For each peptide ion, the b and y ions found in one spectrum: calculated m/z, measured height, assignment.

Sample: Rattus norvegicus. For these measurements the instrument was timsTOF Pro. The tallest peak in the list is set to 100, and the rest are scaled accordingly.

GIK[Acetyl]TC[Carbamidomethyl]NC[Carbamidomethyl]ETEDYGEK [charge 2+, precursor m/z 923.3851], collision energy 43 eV
333.177	57	y3
341.218	100	b3
442.266	34	b4
496.240	99	y4
602.297	25	b5
611.267	38	y5
716.340	30	b6
740.310	41	y6
841.357	40	y7
876.370	52	b7
970.400	30	y8
1005.413	41	b8
1106.460	37	b9
1130.431	23	y9
1235.503	32	b10
1244.474	38	y10
1350.530	5	b11
1404.504	18	y11
1505.552	46	y12
1513.593	20	b12

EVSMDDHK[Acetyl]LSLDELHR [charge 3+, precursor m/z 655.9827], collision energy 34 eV
229.118	40	b2
312.178	62	y2
316.150	22	b3
391.711	78	y6²⁺
425.262	100	y3
435.227	44	y7²⁺
447.191	40	b4
554.305	24	y4
562.218	22	b5
592.766	84	b10²⁺
645.352	62	y10²⁺
669.331	65	y5
702.865	43	y11²⁺
760.379	77	y12²⁺
782.416	92	y6
814.304	23	b7
825.899	76	y13²⁺
869.415	62	y14²⁺
869.448	76	y7
918.949	34	y15²⁺
982.532	45	y8
1097.493	24	b9
1152.637	40	y9

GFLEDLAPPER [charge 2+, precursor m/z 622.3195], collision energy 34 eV
318.181	20	b3
401.214	20	y3
498.267	100	y4
562.251	15	b5
569.304	60	y5
675.335	15	b6
682.388	43	y6
746.372	18	b7
797.415	52	y7
926.458	27	y8
1039.542	21	y9

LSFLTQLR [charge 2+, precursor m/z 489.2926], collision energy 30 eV
416.262	48	y3
517.309	70	y4
630.393	22	y5
690.382	69	b6
777.462	100	y6
864.494	47	y7